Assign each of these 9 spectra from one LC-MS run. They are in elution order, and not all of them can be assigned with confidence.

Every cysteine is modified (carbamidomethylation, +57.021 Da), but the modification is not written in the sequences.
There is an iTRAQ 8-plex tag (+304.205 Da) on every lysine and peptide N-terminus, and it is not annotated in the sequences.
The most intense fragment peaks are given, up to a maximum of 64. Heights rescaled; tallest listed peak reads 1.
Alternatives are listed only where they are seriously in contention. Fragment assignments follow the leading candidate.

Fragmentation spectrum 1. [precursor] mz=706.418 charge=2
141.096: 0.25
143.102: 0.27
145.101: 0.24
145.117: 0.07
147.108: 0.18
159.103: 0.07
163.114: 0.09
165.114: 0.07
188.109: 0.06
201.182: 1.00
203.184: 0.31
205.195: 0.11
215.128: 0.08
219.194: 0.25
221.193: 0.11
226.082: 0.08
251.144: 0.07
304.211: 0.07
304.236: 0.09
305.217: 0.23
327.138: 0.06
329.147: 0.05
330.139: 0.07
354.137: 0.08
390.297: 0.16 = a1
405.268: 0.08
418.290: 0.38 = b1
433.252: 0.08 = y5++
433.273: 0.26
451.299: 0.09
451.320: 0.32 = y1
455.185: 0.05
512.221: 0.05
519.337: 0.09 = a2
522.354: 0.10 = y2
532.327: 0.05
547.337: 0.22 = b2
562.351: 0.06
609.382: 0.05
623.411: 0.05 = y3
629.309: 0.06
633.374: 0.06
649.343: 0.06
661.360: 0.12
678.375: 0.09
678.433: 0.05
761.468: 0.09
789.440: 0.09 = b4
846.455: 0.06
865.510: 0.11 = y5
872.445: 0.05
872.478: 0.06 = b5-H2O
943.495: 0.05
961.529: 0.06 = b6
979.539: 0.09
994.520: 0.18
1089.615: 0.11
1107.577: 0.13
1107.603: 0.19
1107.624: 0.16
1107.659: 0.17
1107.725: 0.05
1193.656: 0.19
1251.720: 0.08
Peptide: IENQTAK
How sure: 0.95
Chemical formula: C47[13C]14H106N16[15N]2O19 | Backbone bonds with an ion: 5 of 6 | Observed mass: 1410.821 Da | Order not shown by the fragments: N3-Q4

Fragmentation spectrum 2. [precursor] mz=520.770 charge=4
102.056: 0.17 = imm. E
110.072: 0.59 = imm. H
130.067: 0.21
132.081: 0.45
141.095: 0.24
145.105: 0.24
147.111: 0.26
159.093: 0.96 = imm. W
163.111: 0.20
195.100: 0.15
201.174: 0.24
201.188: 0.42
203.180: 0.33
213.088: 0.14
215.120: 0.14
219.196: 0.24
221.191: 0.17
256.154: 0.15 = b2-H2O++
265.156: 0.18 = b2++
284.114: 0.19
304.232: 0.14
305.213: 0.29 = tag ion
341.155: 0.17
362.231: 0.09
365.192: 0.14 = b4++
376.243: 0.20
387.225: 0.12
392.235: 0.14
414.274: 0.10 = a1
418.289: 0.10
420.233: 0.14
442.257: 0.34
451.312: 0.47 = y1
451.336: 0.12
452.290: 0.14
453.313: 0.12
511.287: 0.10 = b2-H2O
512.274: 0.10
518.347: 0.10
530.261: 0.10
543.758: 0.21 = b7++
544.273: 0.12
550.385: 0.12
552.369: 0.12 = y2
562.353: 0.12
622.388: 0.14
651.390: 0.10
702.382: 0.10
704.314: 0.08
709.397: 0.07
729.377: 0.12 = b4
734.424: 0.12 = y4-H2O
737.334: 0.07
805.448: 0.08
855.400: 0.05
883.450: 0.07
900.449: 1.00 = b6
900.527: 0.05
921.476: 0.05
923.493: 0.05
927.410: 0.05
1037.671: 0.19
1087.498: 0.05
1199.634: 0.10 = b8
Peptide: HSAEGNWIEEATK
How sure: 0.99
Chemical formula: C77[13C]14H142N24[15N]2O29 | Backbone bonds with an ion: 7 of 12 | Observed mass: 2079.051 Da | Order not shown by the fragments: H1-S2, A3-E4, G5-N6, E9-A11

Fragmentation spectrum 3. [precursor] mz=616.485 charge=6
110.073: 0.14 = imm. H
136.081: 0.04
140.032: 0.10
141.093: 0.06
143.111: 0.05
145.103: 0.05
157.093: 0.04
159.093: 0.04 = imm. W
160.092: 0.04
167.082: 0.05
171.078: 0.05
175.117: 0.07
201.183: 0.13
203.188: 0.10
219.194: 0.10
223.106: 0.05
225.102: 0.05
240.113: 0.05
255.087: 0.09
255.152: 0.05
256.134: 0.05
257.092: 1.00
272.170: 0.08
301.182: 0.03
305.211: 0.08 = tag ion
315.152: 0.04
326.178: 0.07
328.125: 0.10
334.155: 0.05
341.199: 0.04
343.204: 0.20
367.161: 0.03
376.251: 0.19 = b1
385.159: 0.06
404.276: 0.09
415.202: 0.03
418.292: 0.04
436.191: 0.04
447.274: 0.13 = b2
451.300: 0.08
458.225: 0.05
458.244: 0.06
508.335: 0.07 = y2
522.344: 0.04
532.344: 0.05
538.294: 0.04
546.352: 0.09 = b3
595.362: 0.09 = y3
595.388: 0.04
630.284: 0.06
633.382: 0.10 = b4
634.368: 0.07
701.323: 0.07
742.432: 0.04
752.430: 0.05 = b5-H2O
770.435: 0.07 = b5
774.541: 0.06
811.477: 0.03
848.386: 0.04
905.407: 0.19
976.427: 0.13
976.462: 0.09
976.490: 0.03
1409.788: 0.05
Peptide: AAVSHWQQQSYLDSGIHSGATTTAPSLSGK
How sure: 0.60
Competing matches: something unlisted (prob. 0.40)
Observed mass: 3692.866 Da

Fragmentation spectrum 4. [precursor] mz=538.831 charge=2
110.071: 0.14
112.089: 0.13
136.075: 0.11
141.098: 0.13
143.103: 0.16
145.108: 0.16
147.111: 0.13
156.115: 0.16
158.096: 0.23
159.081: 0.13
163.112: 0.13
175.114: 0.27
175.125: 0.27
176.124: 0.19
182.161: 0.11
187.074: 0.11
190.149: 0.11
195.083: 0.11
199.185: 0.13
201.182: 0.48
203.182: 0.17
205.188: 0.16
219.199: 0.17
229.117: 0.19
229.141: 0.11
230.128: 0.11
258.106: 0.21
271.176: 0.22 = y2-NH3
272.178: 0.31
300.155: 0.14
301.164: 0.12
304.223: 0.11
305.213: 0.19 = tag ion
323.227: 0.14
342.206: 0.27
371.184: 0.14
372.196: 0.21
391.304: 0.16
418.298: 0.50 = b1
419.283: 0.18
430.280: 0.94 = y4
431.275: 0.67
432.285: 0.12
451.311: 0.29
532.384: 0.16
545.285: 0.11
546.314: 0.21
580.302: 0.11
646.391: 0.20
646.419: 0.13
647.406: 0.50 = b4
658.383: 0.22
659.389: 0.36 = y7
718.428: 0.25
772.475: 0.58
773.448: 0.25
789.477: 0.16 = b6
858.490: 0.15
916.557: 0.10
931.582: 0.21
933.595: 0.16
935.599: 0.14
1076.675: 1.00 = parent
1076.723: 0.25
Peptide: ISAAAALR
How sure: 0.95
Chemical formula: C40[13C]7H85N14[15N]O13 | Backbone bonds with an ion: 3 of 7 | Observed mass: 1075.647 Da | Order not shown by the fragments: S2-A4, L7-R8

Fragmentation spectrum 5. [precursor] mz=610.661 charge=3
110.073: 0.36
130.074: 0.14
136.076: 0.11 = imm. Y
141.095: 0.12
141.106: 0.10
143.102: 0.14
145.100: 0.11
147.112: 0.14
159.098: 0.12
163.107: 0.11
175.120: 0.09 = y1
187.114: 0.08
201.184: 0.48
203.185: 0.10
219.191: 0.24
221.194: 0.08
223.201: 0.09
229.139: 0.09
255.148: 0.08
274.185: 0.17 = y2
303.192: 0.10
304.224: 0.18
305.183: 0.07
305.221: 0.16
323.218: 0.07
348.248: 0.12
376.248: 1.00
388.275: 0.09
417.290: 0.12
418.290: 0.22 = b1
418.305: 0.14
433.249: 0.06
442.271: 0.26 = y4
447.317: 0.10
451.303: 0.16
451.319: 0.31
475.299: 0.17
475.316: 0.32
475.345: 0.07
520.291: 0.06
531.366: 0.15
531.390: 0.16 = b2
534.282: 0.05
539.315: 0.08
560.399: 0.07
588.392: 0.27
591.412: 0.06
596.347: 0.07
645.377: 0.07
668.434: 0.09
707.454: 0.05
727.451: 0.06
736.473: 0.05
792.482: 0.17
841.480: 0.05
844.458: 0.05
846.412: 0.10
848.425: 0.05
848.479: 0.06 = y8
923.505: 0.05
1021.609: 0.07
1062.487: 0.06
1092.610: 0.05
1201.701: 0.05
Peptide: LLQCYPPPDPAVR
How sure: 0.90
Chemical formula: C76[13C]7H132N21[15N]O22S | Backbone bonds with an ion: 6 of 12 | Observed mass: 1828.961 Da | Order not shown by the fragments: Q3-Y5, P6-D9, P10-A11

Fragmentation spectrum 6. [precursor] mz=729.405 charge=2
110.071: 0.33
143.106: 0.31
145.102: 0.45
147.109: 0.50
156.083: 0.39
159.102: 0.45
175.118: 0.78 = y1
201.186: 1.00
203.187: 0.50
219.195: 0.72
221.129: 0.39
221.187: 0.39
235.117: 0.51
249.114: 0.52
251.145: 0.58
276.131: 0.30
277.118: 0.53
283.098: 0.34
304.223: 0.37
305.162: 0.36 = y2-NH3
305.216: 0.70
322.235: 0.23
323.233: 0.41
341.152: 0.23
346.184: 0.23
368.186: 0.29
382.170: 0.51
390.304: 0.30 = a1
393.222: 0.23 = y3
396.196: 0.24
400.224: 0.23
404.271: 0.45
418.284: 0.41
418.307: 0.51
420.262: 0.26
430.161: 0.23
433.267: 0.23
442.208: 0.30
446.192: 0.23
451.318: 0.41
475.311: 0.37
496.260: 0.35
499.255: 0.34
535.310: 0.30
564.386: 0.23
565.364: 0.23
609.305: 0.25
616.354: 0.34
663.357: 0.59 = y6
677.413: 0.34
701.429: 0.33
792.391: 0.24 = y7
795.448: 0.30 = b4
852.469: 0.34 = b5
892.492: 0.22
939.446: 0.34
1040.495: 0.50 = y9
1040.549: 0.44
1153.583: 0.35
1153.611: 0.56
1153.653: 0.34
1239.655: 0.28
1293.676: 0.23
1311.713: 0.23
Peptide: ITFEGNVAFR
How sure: 0.90
Chemical formula: C60[13C]7H104N17[15N]O18 | Backbone bonds with an ion: 6 of 9 | Observed mass: 1456.795 Da | Order not shown by the fragments: T2-F3, N6-V7, A8-F9

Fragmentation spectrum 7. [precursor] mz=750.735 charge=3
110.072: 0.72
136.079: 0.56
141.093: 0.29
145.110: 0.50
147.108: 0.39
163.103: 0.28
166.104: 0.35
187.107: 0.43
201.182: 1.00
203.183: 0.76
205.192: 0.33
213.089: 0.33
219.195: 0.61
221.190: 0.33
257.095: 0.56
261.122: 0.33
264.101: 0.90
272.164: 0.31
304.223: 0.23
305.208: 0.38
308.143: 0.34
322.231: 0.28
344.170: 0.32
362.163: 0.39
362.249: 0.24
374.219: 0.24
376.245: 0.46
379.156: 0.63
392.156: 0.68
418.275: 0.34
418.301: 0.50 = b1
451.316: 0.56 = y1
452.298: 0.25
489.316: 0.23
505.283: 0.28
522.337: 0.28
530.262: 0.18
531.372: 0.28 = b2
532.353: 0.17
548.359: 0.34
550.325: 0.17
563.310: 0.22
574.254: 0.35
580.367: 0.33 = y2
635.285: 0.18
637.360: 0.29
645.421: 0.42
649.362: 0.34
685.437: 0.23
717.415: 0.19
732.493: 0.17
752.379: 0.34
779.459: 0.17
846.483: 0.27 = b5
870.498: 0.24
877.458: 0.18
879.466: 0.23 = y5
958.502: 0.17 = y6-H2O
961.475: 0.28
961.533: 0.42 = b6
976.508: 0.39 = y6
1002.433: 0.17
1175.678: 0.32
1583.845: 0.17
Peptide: LLDAEDVDVPSPDEK
How sure: 0.90
Chemical formula: C84[13C]14H160N22[15N]2O35 | Backbone bonds with an ion: 8 of 14 | Observed mass: 2249.183 Da | Order not shown by the fragments: D3-E5, V7-V9, S11-D13

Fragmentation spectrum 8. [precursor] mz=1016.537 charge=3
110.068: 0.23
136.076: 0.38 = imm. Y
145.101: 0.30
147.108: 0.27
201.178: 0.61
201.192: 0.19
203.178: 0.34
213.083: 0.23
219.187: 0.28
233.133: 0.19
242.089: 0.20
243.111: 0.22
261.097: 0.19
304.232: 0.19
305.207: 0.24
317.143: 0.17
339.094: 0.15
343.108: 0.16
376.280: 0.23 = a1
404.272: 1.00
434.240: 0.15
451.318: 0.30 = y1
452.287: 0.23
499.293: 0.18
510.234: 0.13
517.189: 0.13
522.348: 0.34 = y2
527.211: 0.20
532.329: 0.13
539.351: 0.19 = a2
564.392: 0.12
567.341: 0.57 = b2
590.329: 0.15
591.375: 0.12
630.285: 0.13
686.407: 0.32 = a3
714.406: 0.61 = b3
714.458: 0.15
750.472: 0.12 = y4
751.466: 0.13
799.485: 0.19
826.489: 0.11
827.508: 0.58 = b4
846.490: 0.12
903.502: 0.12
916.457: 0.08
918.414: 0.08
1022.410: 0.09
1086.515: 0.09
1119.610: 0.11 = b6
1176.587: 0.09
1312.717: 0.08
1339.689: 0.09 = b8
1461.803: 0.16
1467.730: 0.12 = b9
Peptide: VYFIYEGYQGMVDGGSNIVEAK
How sure: 0.90
Chemical formula: C125[13C]14H211N31[15N]2O41S | Backbone bonds with an ion: 9 of 21 | Observed mass: 3046.589 Da | Order not shown by the fragments: V1-Y2, Y5-E6, G7-Y8, G10-I18, V19-E20

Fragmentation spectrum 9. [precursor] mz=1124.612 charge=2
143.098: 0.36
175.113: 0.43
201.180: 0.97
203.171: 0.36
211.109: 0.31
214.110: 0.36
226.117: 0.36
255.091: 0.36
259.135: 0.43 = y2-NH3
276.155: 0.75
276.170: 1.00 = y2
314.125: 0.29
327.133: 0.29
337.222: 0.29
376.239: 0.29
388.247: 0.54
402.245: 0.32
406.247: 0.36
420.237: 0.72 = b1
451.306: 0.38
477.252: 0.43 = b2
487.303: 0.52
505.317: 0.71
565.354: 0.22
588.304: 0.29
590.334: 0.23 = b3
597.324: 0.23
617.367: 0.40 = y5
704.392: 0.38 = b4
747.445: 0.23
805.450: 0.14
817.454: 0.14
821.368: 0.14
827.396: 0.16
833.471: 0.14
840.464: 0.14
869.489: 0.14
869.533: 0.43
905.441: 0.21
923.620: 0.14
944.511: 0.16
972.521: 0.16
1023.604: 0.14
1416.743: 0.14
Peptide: DGLNEAWADLLELIDTR
How sure: 0.90
Chemical formula: C92[13C]7H158N25[15N]O33 | Backbone bonds with an ion: 6 of 16 | Observed mass: 2247.209 Da | Order not shown by the fragments: E5-E12, L13-D15, T16-R17

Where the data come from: The sample is from Rattus norvegicus. Recorded for this sample: strain: Sprague-Dawley; material: whole brain tissue; time: 24 h after surgery; mixed groups: cecal ligation and puncture sepsis and sham surgery. The digestion used trypsin. The peptides were measured on TripleTOF 5600.